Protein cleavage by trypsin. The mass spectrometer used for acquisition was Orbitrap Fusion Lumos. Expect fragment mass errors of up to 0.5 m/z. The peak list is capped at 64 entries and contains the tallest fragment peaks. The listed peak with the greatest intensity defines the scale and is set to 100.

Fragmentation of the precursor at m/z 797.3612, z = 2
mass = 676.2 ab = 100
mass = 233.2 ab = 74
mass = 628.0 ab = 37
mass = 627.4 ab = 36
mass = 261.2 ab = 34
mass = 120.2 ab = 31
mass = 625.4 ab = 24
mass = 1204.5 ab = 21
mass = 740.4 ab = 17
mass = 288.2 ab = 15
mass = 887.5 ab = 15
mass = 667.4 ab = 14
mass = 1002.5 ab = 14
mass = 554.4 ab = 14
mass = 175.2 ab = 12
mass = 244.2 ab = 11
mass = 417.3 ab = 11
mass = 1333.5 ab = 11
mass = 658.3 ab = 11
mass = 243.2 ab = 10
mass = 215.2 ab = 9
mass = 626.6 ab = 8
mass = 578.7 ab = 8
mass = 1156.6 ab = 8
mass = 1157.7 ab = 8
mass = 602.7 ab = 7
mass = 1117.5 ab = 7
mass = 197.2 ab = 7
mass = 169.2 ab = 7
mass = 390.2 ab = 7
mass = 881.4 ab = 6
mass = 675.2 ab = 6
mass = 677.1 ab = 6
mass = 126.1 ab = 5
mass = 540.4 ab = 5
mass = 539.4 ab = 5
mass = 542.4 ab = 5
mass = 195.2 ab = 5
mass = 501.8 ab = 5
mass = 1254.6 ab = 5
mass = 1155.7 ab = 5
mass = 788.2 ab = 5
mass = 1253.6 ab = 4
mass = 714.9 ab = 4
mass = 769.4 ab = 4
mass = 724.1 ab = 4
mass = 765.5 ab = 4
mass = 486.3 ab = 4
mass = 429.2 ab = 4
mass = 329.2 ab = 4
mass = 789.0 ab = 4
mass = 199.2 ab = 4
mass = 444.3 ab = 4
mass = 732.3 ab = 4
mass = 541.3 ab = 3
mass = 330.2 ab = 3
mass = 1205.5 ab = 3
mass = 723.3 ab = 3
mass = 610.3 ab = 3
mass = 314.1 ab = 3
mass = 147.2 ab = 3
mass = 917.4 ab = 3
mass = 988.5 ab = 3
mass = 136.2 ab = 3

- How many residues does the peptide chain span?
  Number of residues: 13.

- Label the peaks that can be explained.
  175.2 → y1
233.2 → a2
243.2 → b2-H2O
244.2 → b2-NH3
261.2 → b2
288.2 → y2
390.2 → b3
417.3 → y3
444.3 → y7^2
501.8 → y8^2
554.4 → y4
602.7 → y10^2
625.4 → y5
658.3 → y11-H2O^2
667.4 → y11^2
723.3 → y6-NH3
724.1 → y12^2
740.4 → y6
887.5 → y7
1002.5 → y8
1117.5 → y9
1204.5 → y10
1205.5 → y10 isotope
1333.5 → y11

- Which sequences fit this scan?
  #1 FLESDDFDAHEIR, 99%

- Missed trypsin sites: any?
  None.

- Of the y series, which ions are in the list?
  y1, y2, y3, y4, y5, y6, y7, y8, y9, y10, y11 and y12.